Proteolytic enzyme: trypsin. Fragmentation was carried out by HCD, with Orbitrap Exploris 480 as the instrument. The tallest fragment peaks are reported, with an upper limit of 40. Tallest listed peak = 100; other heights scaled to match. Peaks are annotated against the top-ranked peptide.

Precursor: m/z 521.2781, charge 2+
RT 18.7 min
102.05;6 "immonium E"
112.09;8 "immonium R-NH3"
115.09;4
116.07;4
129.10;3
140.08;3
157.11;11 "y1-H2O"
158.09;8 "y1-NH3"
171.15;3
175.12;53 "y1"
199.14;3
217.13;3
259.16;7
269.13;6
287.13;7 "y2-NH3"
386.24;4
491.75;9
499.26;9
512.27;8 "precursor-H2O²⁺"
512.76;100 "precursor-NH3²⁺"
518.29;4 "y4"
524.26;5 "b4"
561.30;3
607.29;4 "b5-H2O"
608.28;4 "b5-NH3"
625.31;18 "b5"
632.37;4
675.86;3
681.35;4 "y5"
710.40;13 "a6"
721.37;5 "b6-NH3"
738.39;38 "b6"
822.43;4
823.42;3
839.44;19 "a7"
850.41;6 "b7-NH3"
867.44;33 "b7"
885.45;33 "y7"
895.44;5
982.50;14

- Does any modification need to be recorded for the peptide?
  No, none.

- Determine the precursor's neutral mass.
  Computed: 1040.542 Da. Method: (m/z − 1.00728) × 2.

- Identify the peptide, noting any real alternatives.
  {"RFGYTLER": "secure"}

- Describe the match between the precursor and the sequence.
  The theoretical value, m/z 521.2774, yields a relative error of +1.3 ppm.

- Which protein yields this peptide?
  beta-N-acetylhexosaminidase (Amuc_1032, B2UQX3), residues 478 to 485.